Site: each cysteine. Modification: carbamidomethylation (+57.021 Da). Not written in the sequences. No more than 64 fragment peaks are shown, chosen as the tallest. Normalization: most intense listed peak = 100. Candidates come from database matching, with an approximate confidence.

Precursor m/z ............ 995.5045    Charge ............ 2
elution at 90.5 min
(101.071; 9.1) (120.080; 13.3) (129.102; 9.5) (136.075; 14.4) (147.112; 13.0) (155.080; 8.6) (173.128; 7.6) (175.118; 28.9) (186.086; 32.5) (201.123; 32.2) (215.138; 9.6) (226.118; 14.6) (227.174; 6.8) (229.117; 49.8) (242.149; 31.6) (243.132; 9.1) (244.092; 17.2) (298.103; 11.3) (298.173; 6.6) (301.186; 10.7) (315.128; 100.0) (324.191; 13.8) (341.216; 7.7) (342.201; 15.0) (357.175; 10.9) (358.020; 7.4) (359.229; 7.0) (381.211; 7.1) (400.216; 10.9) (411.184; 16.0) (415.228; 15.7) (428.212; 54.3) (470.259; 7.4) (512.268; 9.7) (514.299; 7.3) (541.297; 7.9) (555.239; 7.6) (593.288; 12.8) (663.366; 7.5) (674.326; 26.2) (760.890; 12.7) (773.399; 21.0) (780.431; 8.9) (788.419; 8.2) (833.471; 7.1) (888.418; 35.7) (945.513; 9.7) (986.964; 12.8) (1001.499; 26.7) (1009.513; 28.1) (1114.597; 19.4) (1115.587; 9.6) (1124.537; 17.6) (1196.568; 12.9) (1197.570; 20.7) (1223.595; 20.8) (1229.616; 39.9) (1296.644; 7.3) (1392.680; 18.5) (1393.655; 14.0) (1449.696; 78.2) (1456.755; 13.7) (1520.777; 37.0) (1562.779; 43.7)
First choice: ANEILGYDLLDVCVNGPK - high, 99%
Chemical formula: C87H140N22O29S; Theoretical neutral mass: 1988.9877 Da; Precursor mass error: +3.4 ppm; Matched intensity: 64%; Measured neutral mass: 1988.994 Da; Residues whose order the peaks leave open: A1-N2, G16-P17
Identified fragments: 147.11 (y_1) | 301.19 (y_3) | 415.23 (y_4) | 514.30 (y_5) | 674.33 (y_6) | 773.40 (y_7) | 888.42 (y_8) | 1001.50 (y_9) | 1114.60 (y_10) | 1229.62 (y_11) | 1392.68 (y_12) | 1449.70 (y_13) | 1562.78 (y_14) | 186.09 (b_2) | 315.13 (b_3) | 428.21 (b_4) | 541.30 (b_5) | 129.10 (y_1-H2O) | 298.10 (b_3-NH3) | 411.18 (b_4-NH3) | 400.22 (a_4) | 155.08 (int. GP) | 201.12 (int. DL-CO) | 215.14 (int. EI-CO) | 227.17 (int. IL) | 229.12 (int. DL) | 243.13 (int. EI) | 244.09 (int. NE) | 342.20 (int. DLL) | 357.18 (int. NEI) | 470.26 (int. NEIL) | 136.08 (immonium Y)

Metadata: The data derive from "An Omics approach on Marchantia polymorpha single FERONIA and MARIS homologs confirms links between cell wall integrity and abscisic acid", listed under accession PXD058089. The biological source of the sample is Marchantia polymorpha. Conditions of this sample: run type: fraction series; material: thallus with rhizoids; pooled conditions: Tak-1, Tak-2, Mpfer-1, Mpmri-1; extract: strong cation exchange fractionation; fraction: SCX fraction 6. Digestion protease: trypsin. Fragmentation by HCD; spectra measured on Q Exactive Plus.